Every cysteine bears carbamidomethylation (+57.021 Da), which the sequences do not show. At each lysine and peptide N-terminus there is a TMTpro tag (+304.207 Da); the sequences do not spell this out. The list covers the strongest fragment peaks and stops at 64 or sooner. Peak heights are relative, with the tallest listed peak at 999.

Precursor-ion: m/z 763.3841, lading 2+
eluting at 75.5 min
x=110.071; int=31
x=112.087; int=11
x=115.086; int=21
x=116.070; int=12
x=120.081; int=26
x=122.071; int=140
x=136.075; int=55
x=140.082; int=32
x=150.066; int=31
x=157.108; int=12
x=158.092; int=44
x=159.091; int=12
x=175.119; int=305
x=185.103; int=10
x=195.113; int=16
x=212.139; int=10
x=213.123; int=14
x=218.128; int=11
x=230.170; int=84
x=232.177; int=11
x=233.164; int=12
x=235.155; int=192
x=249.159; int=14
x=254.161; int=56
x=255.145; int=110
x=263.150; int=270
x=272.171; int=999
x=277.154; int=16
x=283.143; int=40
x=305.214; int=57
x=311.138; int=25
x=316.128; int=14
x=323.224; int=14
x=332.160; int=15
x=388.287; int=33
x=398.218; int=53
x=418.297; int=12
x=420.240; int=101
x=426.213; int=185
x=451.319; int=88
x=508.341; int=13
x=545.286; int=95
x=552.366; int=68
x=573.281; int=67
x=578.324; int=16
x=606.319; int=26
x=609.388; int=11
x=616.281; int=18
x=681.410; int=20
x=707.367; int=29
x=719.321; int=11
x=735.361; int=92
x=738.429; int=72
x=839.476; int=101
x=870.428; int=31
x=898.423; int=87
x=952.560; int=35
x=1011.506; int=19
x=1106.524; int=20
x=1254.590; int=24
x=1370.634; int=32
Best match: DWEYIQDPR
Match confidence: 0.99
Other contenders: n/a
Protein match: Neuropilin-2 (Nrp2, O35375)
Protein positions: 534-542
Measured neutral mass: 1524.754 Da
Marked peaks:
272.171 → y2
175.119 → y1
255.145 → y2-NH3
420.240 → b1
735.361 → b3
898.423 → b4
305.214 → tag ion
254.161 → y2-H2O
136.075 → immonium Y
158.092 → y1-NH3
870.428 → a4
707.367 → a3
606.319 → b2
1254.590 → b7
1106.524 → y8
1011.506 → b5
578.324 → a2
277.154 → int(YI)
249.159 → int(YI-CO)
316.128 → int(WE)
159.091 → immonium W
157.108 → y1-H2O
112.087 → immonium R-NH3

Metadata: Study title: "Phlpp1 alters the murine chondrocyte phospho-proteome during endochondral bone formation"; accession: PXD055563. The sample derives from Mus musculus. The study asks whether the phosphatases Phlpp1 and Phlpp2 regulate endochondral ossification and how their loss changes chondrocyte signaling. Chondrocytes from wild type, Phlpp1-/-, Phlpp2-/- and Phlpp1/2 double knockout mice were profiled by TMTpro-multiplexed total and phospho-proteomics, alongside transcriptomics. For digestion, trypsin was used. MS used: Orbitrap Fusion Lumos.